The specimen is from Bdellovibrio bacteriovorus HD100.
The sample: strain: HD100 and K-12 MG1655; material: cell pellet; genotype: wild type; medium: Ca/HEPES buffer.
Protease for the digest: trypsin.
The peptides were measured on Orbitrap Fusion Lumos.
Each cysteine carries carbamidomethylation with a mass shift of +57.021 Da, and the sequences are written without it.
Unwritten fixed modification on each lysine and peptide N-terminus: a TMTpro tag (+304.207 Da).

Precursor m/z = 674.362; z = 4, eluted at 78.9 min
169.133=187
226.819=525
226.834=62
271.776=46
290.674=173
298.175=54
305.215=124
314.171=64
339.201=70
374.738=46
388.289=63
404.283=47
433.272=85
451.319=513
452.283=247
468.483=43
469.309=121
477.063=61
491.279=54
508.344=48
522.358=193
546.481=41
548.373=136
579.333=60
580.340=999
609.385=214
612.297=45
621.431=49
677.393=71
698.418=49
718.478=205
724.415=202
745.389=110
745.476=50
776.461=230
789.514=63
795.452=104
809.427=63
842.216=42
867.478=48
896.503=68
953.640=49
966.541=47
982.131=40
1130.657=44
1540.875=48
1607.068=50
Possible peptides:
1. FQPVPLSGQETFYTADSAK (99%)
Modifications: only the fixed ones | Theoretical neutral mass: 2693.4198 Da | Bonds covered: 11 of 18 | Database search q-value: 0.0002 | Protein match: Uncharacterized protein (Bd1448, Q6MN17) | Location: 578-596 | Order not fixed by the main ion series: P5-G8, Q9-Y13
Peak labels: b2 580.340 | y1 451.319 | b1 452.283 | b4 776.461 | y3 609.385 | y4 724.415 | y2 522.358 | intact tag 305.215 | y5 795.452 | b3 677.393 | y6 896.503 | internal PLS 298.175 | internal PLSGQE 612.297 | b8 1130.657